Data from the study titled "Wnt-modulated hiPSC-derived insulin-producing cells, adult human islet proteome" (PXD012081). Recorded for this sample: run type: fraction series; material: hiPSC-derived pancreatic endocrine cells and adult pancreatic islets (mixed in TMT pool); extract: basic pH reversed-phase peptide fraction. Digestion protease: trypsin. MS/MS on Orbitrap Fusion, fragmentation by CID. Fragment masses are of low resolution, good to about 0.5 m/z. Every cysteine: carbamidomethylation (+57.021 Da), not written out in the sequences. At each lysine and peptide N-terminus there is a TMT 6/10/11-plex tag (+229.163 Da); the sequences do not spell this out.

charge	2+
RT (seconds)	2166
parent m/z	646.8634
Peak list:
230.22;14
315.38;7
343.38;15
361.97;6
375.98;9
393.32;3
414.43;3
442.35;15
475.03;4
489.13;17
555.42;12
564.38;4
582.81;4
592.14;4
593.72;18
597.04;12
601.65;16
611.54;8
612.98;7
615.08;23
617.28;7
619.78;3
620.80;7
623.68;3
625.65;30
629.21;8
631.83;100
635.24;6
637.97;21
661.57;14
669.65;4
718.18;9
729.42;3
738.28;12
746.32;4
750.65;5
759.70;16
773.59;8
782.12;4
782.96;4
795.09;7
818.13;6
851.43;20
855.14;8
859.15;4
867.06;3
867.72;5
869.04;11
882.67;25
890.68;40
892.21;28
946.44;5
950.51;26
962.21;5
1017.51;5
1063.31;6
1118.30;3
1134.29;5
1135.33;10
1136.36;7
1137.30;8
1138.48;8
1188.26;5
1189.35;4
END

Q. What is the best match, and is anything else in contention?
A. LVISSGCATR
Conf.: almost certain
Alternatives: n/a

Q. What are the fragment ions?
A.
- 564.38: y5
- 738.28: y7
- 851.43: y8
- 950.51: y9
- 343.38: b1
- 442.35: b2
- 555.42: b3
- 729.42: b5
- 946.44: b7
- 1017.51: b8
- 315.38: a1
- 414.43: a2
- 637.97: p-H2O++

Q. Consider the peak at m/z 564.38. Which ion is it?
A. It is y5 at m/z 564.38: the last 5 residues (GCATR), charge 1+.

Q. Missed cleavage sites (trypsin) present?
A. No.